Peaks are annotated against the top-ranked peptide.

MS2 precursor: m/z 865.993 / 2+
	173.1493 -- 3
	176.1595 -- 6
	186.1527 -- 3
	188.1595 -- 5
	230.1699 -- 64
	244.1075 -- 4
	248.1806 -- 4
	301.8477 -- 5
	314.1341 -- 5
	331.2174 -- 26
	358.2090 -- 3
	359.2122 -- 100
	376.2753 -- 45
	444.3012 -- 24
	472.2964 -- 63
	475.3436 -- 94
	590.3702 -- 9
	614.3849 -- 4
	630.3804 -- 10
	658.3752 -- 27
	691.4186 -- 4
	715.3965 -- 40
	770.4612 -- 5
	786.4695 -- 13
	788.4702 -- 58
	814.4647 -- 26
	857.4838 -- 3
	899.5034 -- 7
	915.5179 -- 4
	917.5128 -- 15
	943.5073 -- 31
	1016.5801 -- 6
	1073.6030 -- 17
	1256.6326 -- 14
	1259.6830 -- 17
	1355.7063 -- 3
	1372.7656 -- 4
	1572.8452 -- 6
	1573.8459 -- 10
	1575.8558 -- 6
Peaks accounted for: b1 (359.2122) | y2 (475.3436) | cleaved tag (230.1699) | b2 (472.2964) | y5 (788.4702) | y1 (376.2753) | b4 (715.3965) | b6 (943.5073) | b3 (658.3752) | b5 (814.4647) | a1 (331.2174) | a2 (444.3012) | y8 (1073.6030) | y9 (1259.6830) | y6 (917.5128) | b9 (1256.6326) | a5 (786.4695) | a3 (630.3804) | y3 (590.3702) | y6-H2O (899.5034) | y7 (1016.5801) | y5-H2O (770.4612) | int PTD (314.1341) | int WG (244.1075) | a6 (915.5179) | y10 (1372.7656) | y4 (691.4186) | parent-NH3++ (857.4838) | b10 (1355.7063)
Best match: [+229.1629]-EIWGVEPTDVK[+229.1629]
Certainty: 0.99
Modified residues: a TMT 6/10/11-plex tag on the N-terminus and a TMT 6/10/11-plex tag on K11 | Share of listed intensity explained: 93% | Bonds covered: 10 of 10 | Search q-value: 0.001 | From protein: Alpha-1,4 glucan phosphorylase (Pyg, A0A4P2VS78) | Protein positions: 825-835

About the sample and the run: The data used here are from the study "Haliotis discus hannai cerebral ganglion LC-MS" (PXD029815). Sample organism: Haliotis discus hannai. Cleavage enzyme: trypsin. Mass spectrometer LTQ FT, fragmentation HCD.